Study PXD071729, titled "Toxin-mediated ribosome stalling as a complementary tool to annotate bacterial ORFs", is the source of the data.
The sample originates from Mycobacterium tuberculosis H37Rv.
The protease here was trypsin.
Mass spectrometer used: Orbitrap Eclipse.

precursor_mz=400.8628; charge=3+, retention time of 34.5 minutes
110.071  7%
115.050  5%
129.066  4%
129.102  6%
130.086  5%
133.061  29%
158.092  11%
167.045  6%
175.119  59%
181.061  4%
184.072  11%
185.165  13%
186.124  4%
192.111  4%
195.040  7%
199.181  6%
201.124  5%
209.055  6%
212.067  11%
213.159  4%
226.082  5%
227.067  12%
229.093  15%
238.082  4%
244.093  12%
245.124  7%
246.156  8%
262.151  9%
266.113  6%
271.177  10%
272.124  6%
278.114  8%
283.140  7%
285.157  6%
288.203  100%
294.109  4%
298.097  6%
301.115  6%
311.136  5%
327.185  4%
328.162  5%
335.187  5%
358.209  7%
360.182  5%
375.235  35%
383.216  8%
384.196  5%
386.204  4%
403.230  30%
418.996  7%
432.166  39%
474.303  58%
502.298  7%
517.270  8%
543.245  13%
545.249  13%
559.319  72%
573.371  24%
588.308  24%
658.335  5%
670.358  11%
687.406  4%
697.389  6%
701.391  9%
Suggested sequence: RC[+57.0215]DLLC[+57.0215]HAR, 99%
Mods: carbamidomethylation on C2 and carbamidomethylation on C6 | Chemical formula: C47H81N19O14S2 | Theoretical neutral mass: 1199.5652 Da | Matched intensity: 20% | Bonds covered: 6 of 8 | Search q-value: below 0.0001 | Source protein: Thioesterase domain-containing protein (Rv1532c, O06178) | Position in protein: 103-111 | Neutral mass: 1199.567 Da | Order not fixed by the main ion series: R1-D3
Assigned peaks:
110.071  7% = imm(H)
115.050  5% = n/a
129.066  4% = n/a
129.102  6% = n/a
130.086  5% = n/a
133.061  29% = n/a
158.092  11% = y1-NH3
167.045  6% = n/a
175.119  59% = y1
181.061  4% = n/a
184.072  11% = n/a
185.165  13% = n/a
186.124  4% = n/a
192.111  4% = y3++
195.040  7% = n/a
199.181  6% = n/a
201.124  5% = n/a
209.055  6% = n/a
212.067  11% = n/a
213.159  4% = n/a
226.082  5% = n/a
227.067  12% = n/a
229.093  15% = n/a
238.082  4% = n/a
244.093  12% = n/a
245.124  7% = n/a
246.156  8% = y2
262.151  9% = n/a
266.113  6% = n/a
271.177  10% = n/a
272.124  6% = y4++
278.114  8% = n/a
283.140  7% = n/a
285.157  6% = n/a
288.203  100% = n/a
294.109  4% = n/a
298.097  6% = n/a
301.115  6% = n/a
311.136  5% = n/a
327.185  4% = n/a
328.162  5% = n/a
335.187  5% = n/a
358.209  7% = n/a
360.182  5% = n/a
375.235  35% = n/a
383.216  8% = y3
384.196  5% = n/a
386.204  4% = n/a
403.230  30% = n/a
418.996  7% = n/a
432.166  39% = b3
474.303  58% = n/a
502.298  7% = n/a
517.270  8% = n/a
543.245  13% = y4
545.249  13% = b4
559.319  72% = n/a
573.371  24% = n/a
588.308  24% = n/a
658.335  5% = b5
670.358  11% = n/a
687.406  4% = n/a
697.389  6% = n/a
701.391  9% = n/a
Apparently also in the isolation window: NNVVLSR (2+, m/z 401.23): b2 229.093, y2 262.151, b3 328.162, y3 375.235, y4 474.303, y5 573.371